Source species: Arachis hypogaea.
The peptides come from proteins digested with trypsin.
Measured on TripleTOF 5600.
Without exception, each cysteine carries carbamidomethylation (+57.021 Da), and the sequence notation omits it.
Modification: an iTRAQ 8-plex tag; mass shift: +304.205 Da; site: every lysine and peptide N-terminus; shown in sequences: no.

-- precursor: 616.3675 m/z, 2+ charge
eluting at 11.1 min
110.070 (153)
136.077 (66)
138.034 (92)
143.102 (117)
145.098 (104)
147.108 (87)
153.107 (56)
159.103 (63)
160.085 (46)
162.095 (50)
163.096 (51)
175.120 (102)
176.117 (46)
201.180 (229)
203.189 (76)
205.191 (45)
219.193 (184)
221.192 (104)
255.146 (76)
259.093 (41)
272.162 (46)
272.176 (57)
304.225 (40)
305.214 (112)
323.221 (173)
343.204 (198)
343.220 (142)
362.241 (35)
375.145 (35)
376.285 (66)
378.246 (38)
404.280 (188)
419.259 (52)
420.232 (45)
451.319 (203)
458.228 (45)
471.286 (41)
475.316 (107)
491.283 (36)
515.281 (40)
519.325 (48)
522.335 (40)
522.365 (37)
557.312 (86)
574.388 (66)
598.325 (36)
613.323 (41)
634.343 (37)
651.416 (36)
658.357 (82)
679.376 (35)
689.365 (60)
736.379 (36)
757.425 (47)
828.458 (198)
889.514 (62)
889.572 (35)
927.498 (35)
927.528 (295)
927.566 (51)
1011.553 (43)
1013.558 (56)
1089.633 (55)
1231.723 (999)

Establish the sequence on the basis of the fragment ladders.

The neutral mass calculated from the precursor m/z 616.3675 and charge 2+ is 1230.720 Da.

y ladder from the C-terminus, baseline water + proton = 19.018:
y1 175.120: +156.102 = R
y2 272.176: +97.056 = P
y3 343.204: +71.028 = A
y4 458.228: +115.024 = D
y5 557.312: +99.084 = V
y6 658.357: +101.045 = T
y7 757.425: +99.068 = V
y8 828.458: +71.033 = A
MH+ exceeds the last y ion by 403.27, corresponding to V with the terminal +304.21

b ladder (N-terminus first), start = proton (1.007):
b1 404.280: +403.273 = V with the terminal +304.21
b2 475.316: +71.036 = A
b3 574.388: +99.072 = V
b? 889.514: +315.126 = a gap consistent with E + W
MH+ minus water minus the last b ion: 324.20 = a stretch of undetermined residues

The sequence assigned to this spectrum is VAVTVDAPR, and its computed mass is 1230.724 Da.

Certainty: 0.99
Assignments:
| m/z | ion |
|---|---|
| 175.120 | y1 |
| 255.146 | y2-NH3 |
| 272.162 | internal AVT |
| 272.176 | y2 |
| 305.214 | cleaved tag |
| 343.204 | y3 |
| 376.285 | a1 |
| 404.280 | b1 |
| 458.228 | y4 |
| 475.316 | b2 |
| 557.312 | y5 |
| 574.388 | b3 |
| 658.357 | y6 |
| 757.425 | y7 |
| 828.458 | y8 |
| 889.514 | b6 |